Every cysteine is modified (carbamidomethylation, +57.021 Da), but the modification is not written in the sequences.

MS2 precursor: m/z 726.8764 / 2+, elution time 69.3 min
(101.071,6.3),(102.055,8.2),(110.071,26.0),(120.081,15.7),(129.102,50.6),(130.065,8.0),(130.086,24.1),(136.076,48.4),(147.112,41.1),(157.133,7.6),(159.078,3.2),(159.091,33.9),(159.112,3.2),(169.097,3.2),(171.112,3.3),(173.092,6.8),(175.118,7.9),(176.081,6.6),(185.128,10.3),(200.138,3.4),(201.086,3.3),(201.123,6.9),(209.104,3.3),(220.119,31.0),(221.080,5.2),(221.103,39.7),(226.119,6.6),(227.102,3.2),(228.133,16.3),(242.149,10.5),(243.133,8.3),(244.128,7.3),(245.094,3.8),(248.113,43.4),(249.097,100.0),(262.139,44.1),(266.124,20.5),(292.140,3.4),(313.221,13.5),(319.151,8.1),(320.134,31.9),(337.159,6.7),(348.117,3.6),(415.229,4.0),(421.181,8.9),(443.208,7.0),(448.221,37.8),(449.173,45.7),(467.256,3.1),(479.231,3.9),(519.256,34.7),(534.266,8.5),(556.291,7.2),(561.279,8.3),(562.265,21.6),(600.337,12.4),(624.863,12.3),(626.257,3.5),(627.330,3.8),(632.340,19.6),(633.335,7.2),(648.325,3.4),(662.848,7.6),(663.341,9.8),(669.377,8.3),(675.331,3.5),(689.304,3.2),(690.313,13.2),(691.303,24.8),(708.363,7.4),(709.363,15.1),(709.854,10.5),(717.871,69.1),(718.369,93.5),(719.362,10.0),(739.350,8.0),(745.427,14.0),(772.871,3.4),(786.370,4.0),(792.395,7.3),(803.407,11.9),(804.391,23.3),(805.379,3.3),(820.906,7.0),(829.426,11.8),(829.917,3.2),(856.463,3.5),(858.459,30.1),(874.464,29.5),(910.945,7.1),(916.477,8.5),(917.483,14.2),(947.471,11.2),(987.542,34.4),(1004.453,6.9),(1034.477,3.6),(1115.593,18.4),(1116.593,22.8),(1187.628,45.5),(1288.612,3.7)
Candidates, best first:
1. QHAEIEILAWDK 0.99
Share of listed intensity explained: 66% | Taxon: Homo sapiens | Order taken from the database: none
Fragment assignments: a1 = 101.07 | immonium E = 102.06 | immonium H = 110.07 | y1-H2O = 129.10 | y1-NH3 = 130.09 | y1 = 147.11 | internal LA-CO = 157.13 | immonium W = 159.09 | internal AE-CO = 173.09 | internal LA = 185.13 | internal AE = 201.09 | internal HA = 209.10 | internal EI = 243.13 | y2-H2O = 244.13 | b2-H2O = 248.11 | b2-NH3 = 249.10 | y2 = 262.14 | b2 = 266.12 | b3-H2O = 319.15 | b3-NH3 = 320.13 | b3 = 337.16 | y3 = 448.22 | b4-NH3 = 449.17 | y4 = 519.26 | b5-H2O = 561.28 | b5-NH3 = 562.27 | y5 = 632.34 | y11 2+ = 662.85 | b6-H2O = 690.31 | b6-NH3 = 691.30 | prec-H2O 2+ = 717.87 | prec-NH3 2+ = 718.37 | y6 = 745.43 | b7-H2O = 803.41 | b7-NH3 = 804.39 | y7-H2O = 856.46 | y7 = 874.46 | b8-H2O = 916.48 | y8 = 987.54 | y9 = 1116.59 | y10 = 1187.63

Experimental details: Source organism: Homo sapiens. The sample: method: label-free. Enzyme: trypsin. Precursor fragmentation: HCD.